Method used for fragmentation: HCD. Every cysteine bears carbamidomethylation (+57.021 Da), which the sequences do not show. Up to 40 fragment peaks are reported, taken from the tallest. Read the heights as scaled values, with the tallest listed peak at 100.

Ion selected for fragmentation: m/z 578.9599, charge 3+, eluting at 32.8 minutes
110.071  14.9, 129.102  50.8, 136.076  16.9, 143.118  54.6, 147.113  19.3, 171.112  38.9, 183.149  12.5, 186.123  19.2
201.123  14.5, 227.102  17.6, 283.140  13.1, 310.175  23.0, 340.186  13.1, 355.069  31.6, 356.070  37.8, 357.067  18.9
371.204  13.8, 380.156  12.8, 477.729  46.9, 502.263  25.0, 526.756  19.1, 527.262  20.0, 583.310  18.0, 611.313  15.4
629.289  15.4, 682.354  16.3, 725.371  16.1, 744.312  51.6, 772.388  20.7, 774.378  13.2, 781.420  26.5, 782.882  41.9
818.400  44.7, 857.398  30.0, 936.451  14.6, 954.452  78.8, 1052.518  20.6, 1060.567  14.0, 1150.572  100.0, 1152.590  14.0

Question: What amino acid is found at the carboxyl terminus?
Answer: It is lysine (K).

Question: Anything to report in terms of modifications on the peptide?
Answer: No.

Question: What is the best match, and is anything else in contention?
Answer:
* VADNGKPVPLDEESHK - 0.99

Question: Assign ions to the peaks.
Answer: 1150.572 y10+ | 954.452 y8+ | 143.118 a2+ | 744.312 y6+ | 129.102 y1-H2O+ | 477.729 y8++ | 818.400 y15++ | 782.882 y14++ | 171.112 b2+ | 857.398 y7+ | 781.420 b8+ | 527.262 y9++ | 147.113 y1+ | 186.123 int(GK) | 682.354 b7+ | 725.371 y13++ | 629.289 y5+ | 110.071 Imm-H | 371.204 y3+

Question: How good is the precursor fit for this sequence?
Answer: The calculated value is m/z 578.9601, and the resulting error is -0.3 ppm.

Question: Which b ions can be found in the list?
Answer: b2, b7 and b8.